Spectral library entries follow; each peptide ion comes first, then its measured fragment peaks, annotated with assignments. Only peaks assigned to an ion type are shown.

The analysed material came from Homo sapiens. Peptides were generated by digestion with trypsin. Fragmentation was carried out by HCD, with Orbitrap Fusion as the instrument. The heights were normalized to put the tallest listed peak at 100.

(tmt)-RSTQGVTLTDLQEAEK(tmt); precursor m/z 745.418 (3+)
187.144: 6 int TL-CO
201.123: 5 int VT
215.139: 5 int TL
217.082: 3 int TD
230.114: 3 int TQ
230.170: 25 intact tag
242.150: 4 int LQ
258.108: 3 int QE
376.275: 32 y1
380.217: 8 b5^2
408.226: 6 y5-H2O^2
429.753: 14 b6^2
471.269: 12 b7-H2O^2
480.277: 33 b7^2
487.303: 6 y2-H2O
505.318: 29 y2
527.814: 5 b8-H2O^2
536.819: 16 b8^2
576.355: 46 y3
578.337: 6 b9-H2O^2
587.344: 8 b9^2
635.850: 15 b10-H2O^2
644.855: 100 b10^2
685.385: 4 b4-NH3
687.387: 9 y4-H2O
701.399: 8 b11^2
705.396: 40 y4
742.406: 7 b5-NH3
759.428: 5 b5
765.422: 7 b12^2
815.439: 5 y5-H2O
816.432: 16 y5-NH3
829.948: 4 b13^2
830.500: 11 a6
833.455: 21 y5
841.470: 5 b6-NH3
858.502: 8 b6
931.554: 5 a7
941.531: 4 b7-H2O
946.542: 11 y6
959.545: 8 b7
1044.636: 9 a8
1061.574: 9 y7
1072.622: 6 b8
1162.613: 6 y8
1271.684: 4 b10-NH3
1288.707: 29 b10
1401.787: 3 b11
Confidence: confident

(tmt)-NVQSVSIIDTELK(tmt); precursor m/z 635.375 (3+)
173.128: 17 int SI-CO
199.071: 8 int DT-H2O
199.180: 8 int II-CO
201.123: 16 int SI
203.103: 11 int TE-CO
213.087: 5 int TE-H2O
217.082: 9 int DT
227.175: 5 int II
229.118: 11 int ID
230.169: 33 intact tag
231.097: 9 int TE
344.213: 21 b1
376.275: 99 y1
415.287: 9 a2
443.280: 35 b2
489.358: 100 y2
571.339: 69 b3
600.388: 6 y3-H2O
618.401: 36 y3
630.377: 6 a4
640.361: 30 b4-H2O
658.371: 69 b4
701.438: 5 y4-H2O
719.447: 46 y4
729.447: 13 a5
739.431: 10 b5-H2O
757.439: 33 b5
816.470: 17 y5-H2O
826.461: 87 b6-H2O
834.475: 55 y5
844.470: 79 b6
929.558: 16 a7
939.539: 19 b7-H2O
947.557: 17 y6
957.559: 24 b7
Confidence: confident

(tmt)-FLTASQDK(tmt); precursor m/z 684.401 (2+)
230.170: 100 intact tag
349.240: 11 a1
376.275: 45 y1
377.236: 32 b1
462.328: 6 a2
490.319: 18 b2
491.307: 9 y2
591.371: 12 b3
619.368: 16 y3
662.405: 9 b4
675.407: 4 p-H2O^2
706.396: 15 y4
749.441: 6 b5
777.434: 9 y5
877.481: 4 b6
878.472: 13 y6
991.554: 12 y7
992.530: 15 b7
Confidence: confident